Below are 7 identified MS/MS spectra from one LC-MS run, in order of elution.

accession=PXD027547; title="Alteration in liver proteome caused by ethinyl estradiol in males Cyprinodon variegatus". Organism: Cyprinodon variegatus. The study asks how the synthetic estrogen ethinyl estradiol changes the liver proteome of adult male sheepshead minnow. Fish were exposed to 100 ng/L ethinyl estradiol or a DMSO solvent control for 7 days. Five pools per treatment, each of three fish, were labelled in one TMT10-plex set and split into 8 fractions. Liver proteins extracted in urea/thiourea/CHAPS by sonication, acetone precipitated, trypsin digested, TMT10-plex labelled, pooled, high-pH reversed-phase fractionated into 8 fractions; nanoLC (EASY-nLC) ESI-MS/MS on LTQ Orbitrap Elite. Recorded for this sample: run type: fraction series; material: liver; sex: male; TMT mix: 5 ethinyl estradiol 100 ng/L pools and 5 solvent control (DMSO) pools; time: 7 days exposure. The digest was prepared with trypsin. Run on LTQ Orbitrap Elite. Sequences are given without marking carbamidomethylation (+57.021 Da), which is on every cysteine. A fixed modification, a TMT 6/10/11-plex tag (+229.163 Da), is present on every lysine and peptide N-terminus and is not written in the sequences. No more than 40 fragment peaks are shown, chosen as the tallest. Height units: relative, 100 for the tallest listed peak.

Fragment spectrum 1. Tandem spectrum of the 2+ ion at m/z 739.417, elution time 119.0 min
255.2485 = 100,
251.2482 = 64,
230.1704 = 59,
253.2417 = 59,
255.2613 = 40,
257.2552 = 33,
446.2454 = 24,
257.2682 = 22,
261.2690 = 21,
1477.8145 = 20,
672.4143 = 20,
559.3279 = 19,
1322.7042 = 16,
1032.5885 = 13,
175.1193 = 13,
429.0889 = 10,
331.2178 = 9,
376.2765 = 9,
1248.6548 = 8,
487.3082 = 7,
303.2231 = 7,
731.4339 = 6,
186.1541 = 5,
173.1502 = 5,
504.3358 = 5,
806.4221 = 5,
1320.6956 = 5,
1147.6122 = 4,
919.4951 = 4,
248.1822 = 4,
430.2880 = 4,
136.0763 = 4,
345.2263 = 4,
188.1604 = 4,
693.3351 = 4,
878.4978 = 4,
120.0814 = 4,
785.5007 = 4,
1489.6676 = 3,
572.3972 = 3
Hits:
1) TDLIISCTGIR (99%)
Protein: Ferroptosis suppressor protein 1 (A0A3Q2CDT7)
Organism: Cyprinodon variegatus
Observed mass: 1476.819 Da
Assigned peaks:
255.2485 = 100 "unassigned",
251.2482 = 64 "unassigned",
230.1704 = 59 "intact tag",
253.2417 = 59 "unassigned",
255.2613 = 40 "unassigned",
257.2552 = 33 "unassigned",
446.2454 = 24 "b2",
257.2682 = 22 "unassigned",
261.2690 = 21 "unassigned",
1477.8145 = 20 "unassigned",
672.4143 = 20 "b4",
559.3279 = 19 "b3",
1322.7042 = 16 "unassigned",
1032.5885 = 13 "y9",
175.1193 = 13 "y1",
429.0889 = 10 "unassigned",
331.2178 = 9 "b1",
376.2765 = 9 "unassigned",
1248.6548 = 8 "unassigned",
487.3082 = 7 "unassigned",
303.2231 = 7 "a1",
731.4339 = 6 "unassigned",
186.1541 = 5 "unassigned",
173.1502 = 5 "unassigned",
504.3358 = 5 "unassigned",
806.4221 = 5 "y7",
1320.6956 = 5 "unassigned",
1147.6122 = 4 "y10",
919.4951 = 4 "y8",
248.1822 = 4 "unassigned",
430.2880 = 4 "unassigned",
136.0763 = 4 "unassigned",
345.2263 = 4 "y3",
188.1604 = 4 "unassigned",
693.3351 = 4 "y6",
878.4978 = 4 "unassigned",
120.0814 = 4 "unassigned",
785.5007 = 4 "b5",
1489.6676 = 3 "unassigned",
572.3972 = 3 "unassigned"

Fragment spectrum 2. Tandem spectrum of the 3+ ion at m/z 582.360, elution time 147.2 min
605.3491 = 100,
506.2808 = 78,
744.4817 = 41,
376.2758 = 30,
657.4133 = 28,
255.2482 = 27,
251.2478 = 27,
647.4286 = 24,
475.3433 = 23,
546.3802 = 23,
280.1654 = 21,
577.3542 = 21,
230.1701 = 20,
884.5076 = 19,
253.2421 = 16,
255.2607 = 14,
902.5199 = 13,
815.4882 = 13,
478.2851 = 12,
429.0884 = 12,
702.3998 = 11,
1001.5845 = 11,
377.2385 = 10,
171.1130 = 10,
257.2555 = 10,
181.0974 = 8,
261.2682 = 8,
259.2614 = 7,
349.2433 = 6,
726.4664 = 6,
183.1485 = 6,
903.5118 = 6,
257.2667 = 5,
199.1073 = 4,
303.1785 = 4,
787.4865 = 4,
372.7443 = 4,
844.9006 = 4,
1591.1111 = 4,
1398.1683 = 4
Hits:
1) FEVPISVPTAVK (99%)
Protein: Alpha glucosidase 2 (A0A3Q2D1K1)
Organism: Cyprinodon variegatus
Observed mass: 1744.058 Da
Assigned peaks:
605.3491 = 100 "b3",
506.2808 = 78 "b2",
744.4817 = 41 "y5",
376.2758 = 30 "y1",
657.4133 = 28 "unassigned",
255.2482 = 27 "unassigned",
251.2478 = 27 "unassigned",
647.4286 = 24 "y4",
475.3433 = 23 "y2",
546.3802 = 23 "y3",
280.1654 = 21 "unassigned",
577.3542 = 21 "a3",
230.1701 = 20 "intact tag",
884.5076 = 19 "b6-H2O",
253.2421 = 16 "unassigned",
255.2607 = 14 "unassigned",
902.5199 = 13 "b6",
815.4882 = 13 "b5",
478.2851 = 12 "a2",
429.0884 = 12 "unassigned",
702.3998 = 11 "b4",
1001.5845 = 11 "b7",
377.2385 = 10 "b1",
171.1130 = 10 "int AV",
257.2555 = 10 "unassigned",
181.0974 = 8 "int PT-H2O",
261.2682 = 8 "unassigned",
259.2614 = 7 "unassigned",
349.2433 = 6 "a1",
726.4664 = 6 "y5-H2O",
183.1485 = 6 "unassigned",
903.5118 = 6 "unassigned",
257.2667 = 5 "unassigned",
199.1073 = 4 "int PT",
303.1785 = 4 "unassigned",
787.4865 = 4 "a5",
372.7443 = 4 "y5++",
844.9006 = 4 "unassigned",
1591.1111 = 4 "unassigned",
1398.1683 = 4 "unassigned"

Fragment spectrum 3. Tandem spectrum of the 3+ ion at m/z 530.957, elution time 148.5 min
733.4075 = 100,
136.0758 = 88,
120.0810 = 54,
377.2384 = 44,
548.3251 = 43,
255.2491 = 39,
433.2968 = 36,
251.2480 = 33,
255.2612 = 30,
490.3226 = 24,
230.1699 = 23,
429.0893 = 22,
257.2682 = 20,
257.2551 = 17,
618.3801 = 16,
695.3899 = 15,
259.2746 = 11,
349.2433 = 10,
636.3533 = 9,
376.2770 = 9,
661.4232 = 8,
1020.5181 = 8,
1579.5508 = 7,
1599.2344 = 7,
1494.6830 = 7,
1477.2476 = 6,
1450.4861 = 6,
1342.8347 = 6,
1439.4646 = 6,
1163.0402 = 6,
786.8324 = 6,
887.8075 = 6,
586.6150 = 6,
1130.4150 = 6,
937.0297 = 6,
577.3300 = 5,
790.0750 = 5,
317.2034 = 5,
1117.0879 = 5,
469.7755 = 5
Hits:
1) FLQDYFDGK (99%)
Observed mass: 1589.849 Da
Assigned peaks:
733.4075 = 100 "b4",
136.0758 = 88 "imm(Y)",
120.0810 = 54 "imm(F)",
377.2384 = 44 "b1",
548.3251 = 43 "y3",
255.2491 = 39 "unassigned",
433.2968 = 36 "y2",
251.2480 = 33 "unassigned",
255.2612 = 30 "unassigned",
490.3226 = 24 "b2",
230.1699 = 23 "intact tag",
429.0893 = 22 "unassigned",
257.2682 = 20 "unassigned",
257.2551 = 17 "unassigned",
618.3801 = 16 "b3",
695.3899 = 15 "y4",
259.2746 = 11 "unassigned",
349.2433 = 10 "a1",
636.3533 = 9 "unassigned",
376.2770 = 9 "y1",
661.4232 = 8 "unassigned",
1020.5181 = 8 "unassigned",
1579.5508 = 7 "unassigned",
1599.2344 = 7 "unassigned",
1494.6830 = 7 "unassigned",
1477.2476 = 6 "unassigned",
1450.4861 = 6 "unassigned",
1342.8347 = 6 "unassigned",
1439.4646 = 6 "unassigned",
1163.0402 = 6 "unassigned",
786.8324 = 6 "unassigned",
887.8075 = 6 "unassigned",
586.6150 = 6 "unassigned",
1130.4150 = 6 "unassigned",
937.0297 = 6 "unassigned",
577.3300 = 5 "unassigned",
790.0750 = 5 "unassigned",
317.2034 = 5 "unassigned",
1117.0879 = 5 "unassigned",
469.7755 = 5 "unassigned"

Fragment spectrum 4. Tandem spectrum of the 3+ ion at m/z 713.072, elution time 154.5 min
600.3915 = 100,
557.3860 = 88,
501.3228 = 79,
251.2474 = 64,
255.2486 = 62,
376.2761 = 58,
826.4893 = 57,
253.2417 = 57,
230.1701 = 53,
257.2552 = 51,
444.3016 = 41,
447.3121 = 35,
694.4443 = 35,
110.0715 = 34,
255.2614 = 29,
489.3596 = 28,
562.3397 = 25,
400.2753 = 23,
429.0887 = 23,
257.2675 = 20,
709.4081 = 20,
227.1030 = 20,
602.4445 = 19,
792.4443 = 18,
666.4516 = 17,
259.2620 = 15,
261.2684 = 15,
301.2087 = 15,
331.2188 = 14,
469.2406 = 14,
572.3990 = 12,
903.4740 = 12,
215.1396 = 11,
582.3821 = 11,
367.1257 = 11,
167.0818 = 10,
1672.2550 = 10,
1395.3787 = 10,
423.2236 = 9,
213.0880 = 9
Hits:
1) AVTVPELTLQM[Oxidation]FDAK (99%)
Observed mass: 2136.194 Da
Assigned peaks:
600.3915 = 100 "b4",
557.3860 = 88 "unassigned",
501.3228 = 79 "b3",
251.2474 = 64 "unassigned",
255.2486 = 62 "unassigned",
376.2761 = 58 "y1",
826.4893 = 57 "b6",
253.2417 = 57 "unassigned",
230.1701 = 53 "intact tag",
257.2552 = 51 "unassigned",
444.3016 = 41 "unassigned",
447.3121 = 35 "y2",
694.4443 = 35 "unassigned",
110.0715 = 34 "unassigned",
255.2614 = 29 "unassigned",
489.3596 = 28 "unassigned",
562.3397 = 25 "y3",
400.2753 = 23 "b2",
429.0887 = 23 "unassigned",
257.2675 = 20 "unassigned",
709.4081 = 20 "y4",
227.1030 = 20 "unassigned",
602.4445 = 19 "unassigned",
792.4443 = 18 "y5-CH4SO",
666.4516 = 17 "unassigned",
259.2620 = 15 "unassigned",
261.2684 = 15 "unassigned",
301.2087 = 15 "b1",
331.2188 = 14 "unassigned",
469.2406 = 14 "unassigned",
572.3990 = 12 "a4",
903.4740 = 12 "unassigned",
215.1396 = 11 "unassigned",
582.3821 = 11 "b4-H2O",
367.1257 = 11 "unassigned",
167.0818 = 10 "unassigned",
1672.2550 = 10 "unassigned",
1395.3787 = 10 "unassigned",
423.2236 = 9 "unassigned",
213.0880 = 9 "unassigned"

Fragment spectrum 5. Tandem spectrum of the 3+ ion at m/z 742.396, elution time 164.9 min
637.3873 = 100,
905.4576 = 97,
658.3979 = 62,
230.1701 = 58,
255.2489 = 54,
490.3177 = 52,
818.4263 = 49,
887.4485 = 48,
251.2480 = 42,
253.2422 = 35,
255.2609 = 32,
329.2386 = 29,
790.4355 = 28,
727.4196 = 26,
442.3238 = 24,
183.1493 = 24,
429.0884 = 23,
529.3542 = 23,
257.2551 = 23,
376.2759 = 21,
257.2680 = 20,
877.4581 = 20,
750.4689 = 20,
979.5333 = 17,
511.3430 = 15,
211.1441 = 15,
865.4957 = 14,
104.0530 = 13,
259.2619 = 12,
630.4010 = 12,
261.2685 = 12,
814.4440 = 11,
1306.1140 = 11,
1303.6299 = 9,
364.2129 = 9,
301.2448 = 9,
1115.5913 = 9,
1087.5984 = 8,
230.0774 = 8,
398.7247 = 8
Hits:
1) VLSECSPLMNDIFNK (99%)
Protein: Coatomer subunit beta (A0A3Q2DQT9)
Organism: Cyprinodon variegatus
Observed mass: 2224.166 Da
Assigned peaks:
637.3873 = 100 "y3",
905.4576 = 97 "b6",
658.3979 = 62 "b4",
230.1701 = 58 "intact tag",
255.2489 = 54 "unassigned",
490.3177 = 52 "y2",
818.4263 = 49 "b5",
887.4485 = 48 "b6-H2O",
251.2480 = 42 "unassigned",
253.2422 = 35 "unassigned",
255.2609 = 32 "unassigned",
329.2386 = 29 "b1",
790.4355 = 28 "a5",
727.4196 = 26 "unassigned",
442.3238 = 24 "b2",
183.1493 = 24 "int PL-CO",
429.0884 = 23 "unassigned",
529.3542 = 23 "b3",
257.2551 = 23 "unassigned",
376.2759 = 21 "y1",
257.2680 = 20 "unassigned",
877.4581 = 20 "a6",
750.4689 = 20 "y4",
979.5333 = 17 "y6",
511.3430 = 15 "b3-H2O",
211.1441 = 15 "int PL",
865.4957 = 14 "y5",
104.0530 = 13 "imm(M)",
259.2619 = 12 "unassigned",
630.4010 = 12 "a4",
261.2685 = 12 "unassigned",
814.4440 = 11 "unassigned",
1306.1140 = 11 "unassigned",
1303.6299 = 9 "unassigned",
364.2129 = 9 "unassigned",
301.2448 = 9 "a1",
1115.5913 = 9 "b8",
1087.5984 = 8 "a8",
230.0774 = 8 "int ND",
398.7247 = 8 "unassigned"

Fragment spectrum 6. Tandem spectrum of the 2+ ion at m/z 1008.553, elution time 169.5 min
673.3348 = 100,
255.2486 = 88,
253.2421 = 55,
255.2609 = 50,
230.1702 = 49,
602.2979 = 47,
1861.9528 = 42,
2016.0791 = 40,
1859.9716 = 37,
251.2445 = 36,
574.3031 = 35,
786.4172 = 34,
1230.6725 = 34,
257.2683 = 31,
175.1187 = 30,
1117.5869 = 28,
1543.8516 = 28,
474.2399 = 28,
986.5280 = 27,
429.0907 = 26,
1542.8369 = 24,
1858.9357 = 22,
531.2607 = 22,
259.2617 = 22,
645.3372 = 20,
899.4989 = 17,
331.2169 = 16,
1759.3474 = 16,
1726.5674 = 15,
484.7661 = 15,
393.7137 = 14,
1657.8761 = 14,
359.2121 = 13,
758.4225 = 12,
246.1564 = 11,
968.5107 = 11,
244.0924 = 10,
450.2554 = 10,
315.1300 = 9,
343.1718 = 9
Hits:
1) EDGAAILSAVSTIAQNAR (99%)
Protein: NADH-ubiquinone oxidoreductase 75 kDa subunit, mitochondrial (A0A3Q2FNI3)
Organism: Cyprinodon variegatus
Observed mass: 2015.091 Da
Assigned peaks:
673.3348 = 100 "b5",
255.2486 = 88 "unassigned",
253.2421 = 55 "unassigned",
255.2609 = 50 "unassigned",
230.1702 = 49 "intact tag",
602.2979 = 47 "b4",
1861.9528 = 42 "unassigned",
2016.0791 = 40 "parent",
1859.9716 = 37 "unassigned",
251.2445 = 36 "unassigned",
574.3031 = 35 "a4",
786.4172 = 34 "b6",
1230.6725 = 34 "y12",
257.2683 = 31 "unassigned",
175.1187 = 30 "y1",
1117.5869 = 28 "y11",
1543.8516 = 28 "y16 isotope",
474.2399 = 28 "b2",
986.5280 = 27 "b8",
429.0907 = 26 "unassigned",
1542.8369 = 24 "y16",
1858.9357 = 22 "unassigned",
531.2607 = 22 "b3",
259.2617 = 22 "unassigned",
645.3372 = 20 "a5",
899.4989 = 17 "b7",
331.2169 = 16 "a1",
1759.3474 = 16 "unassigned",
1726.5674 = 15 "unassigned",
484.7661 = 15 "unassigned",
393.7137 = 14 "unassigned",
1657.8761 = 14 "y17",
359.2121 = 13 "b1",
758.4225 = 12 "a6",
246.1564 = 11 "y2",
968.5107 = 11 "b8-H2O",
244.0924 = 10 "int DGA",
450.2554 = 10 "unassigned",
315.1300 = 9 "int DGAA",
343.1718 = 9 "y3-NH3"

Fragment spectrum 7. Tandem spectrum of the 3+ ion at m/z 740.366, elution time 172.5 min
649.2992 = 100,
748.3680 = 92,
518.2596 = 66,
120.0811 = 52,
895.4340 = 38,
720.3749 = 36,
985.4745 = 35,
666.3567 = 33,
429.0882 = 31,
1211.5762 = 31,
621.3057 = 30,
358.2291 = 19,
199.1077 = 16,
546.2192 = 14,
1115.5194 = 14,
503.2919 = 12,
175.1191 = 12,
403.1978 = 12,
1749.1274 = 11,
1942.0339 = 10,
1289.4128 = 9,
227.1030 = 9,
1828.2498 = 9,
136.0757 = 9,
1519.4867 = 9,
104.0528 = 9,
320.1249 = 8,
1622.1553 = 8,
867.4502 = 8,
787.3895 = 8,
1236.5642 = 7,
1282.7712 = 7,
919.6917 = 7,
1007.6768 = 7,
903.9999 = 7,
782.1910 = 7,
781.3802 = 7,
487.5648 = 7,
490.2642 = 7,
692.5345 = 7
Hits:
1) GACMVFLPEGFDYIGASR (99%)
Observed mass: 2218.076 Da
Assigned peaks:
649.2992 = 100 "b4",
748.3680 = 92 "b5",
518.2596 = 66 "b3",
120.0811 = 52 "imm(F)",
895.4340 = 38 "b6",
720.3749 = 36 "a5",
985.4745 = 35 "y9",
666.3567 = 33 "y6",
429.0882 = 31 "unassigned",
1211.5762 = 31 "y11",
621.3057 = 30 "a4",
358.2291 = 19 "b2",
199.1077 = 16 "int PE-CO",
546.2192 = 14 "int PEGFD",
1115.5194 = 14 "unassigned",
503.2919 = 12 "y5",
175.1191 = 12 "y1",
403.1978 = 12 "unassigned",
1749.1274 = 11 "unassigned",
1942.0339 = 10 "unassigned",
1289.4128 = 9 "unassigned",
227.1030 = 9 "int PE",
1828.2498 = 9 "unassigned",
136.0757 = 9 "imm(Y)",
1519.4867 = 9 "unassigned",
104.0528 = 9 "imm(M)",
320.1249 = 8 "int GFD",
1622.1553 = 8 "unassigned",
867.4502 = 8 "unassigned",
787.3895 = 8 "unassigned",
1236.5642 = 7 "unassigned",
1282.7712 = 7 "unassigned",
919.6917 = 7 "unassigned",
1007.6768 = 7 "unassigned",
903.9999 = 7 "unassigned",
782.1910 = 7 "unassigned",
781.3802 = 7 "y7",
487.5648 = 7 "unassigned",
490.2642 = 7 "a3",
692.5345 = 7 "unassigned"